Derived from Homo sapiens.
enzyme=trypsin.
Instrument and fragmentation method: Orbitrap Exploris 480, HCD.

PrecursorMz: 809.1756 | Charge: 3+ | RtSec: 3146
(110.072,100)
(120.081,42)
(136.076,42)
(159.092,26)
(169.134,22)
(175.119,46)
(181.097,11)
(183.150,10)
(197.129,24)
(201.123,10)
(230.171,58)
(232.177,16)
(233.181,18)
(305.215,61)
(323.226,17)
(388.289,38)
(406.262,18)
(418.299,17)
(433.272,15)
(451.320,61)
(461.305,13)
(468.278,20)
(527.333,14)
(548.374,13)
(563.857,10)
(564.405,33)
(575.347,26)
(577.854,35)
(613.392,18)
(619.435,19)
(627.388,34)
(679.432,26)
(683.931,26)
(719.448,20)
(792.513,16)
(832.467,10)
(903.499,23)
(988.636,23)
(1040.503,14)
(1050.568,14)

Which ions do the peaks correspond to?
451.32: y1 +K(+304.21) | 564.41: y2 +L | 679.43: y3 +D | 792.51: y4 +I | 988.64: y6 +PV | 406.26: b1 +(+304.21)-T | 527.33: b4++ +K(+304.21)QS | 577.85: b5++ +T | 627.39: b6++ +V | 683.93: b7++ +L | 719.45: b8++ +A | 305.22: tag ion

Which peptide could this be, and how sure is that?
{"(+304.21)-TK(+304.21)QSTVLAPVIDLK(+304.21)": 0.99}

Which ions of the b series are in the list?
b1, b4, b5, b6, b7 and b8.

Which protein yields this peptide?
Splicing factor 45 (RBM17, Q96I25), residues 45 to 58.

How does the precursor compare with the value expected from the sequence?
The calculated value is m/z 809.1785, and the resulting error is -3.6 ppm.

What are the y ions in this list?
y1, y2, y3, y4 and y6.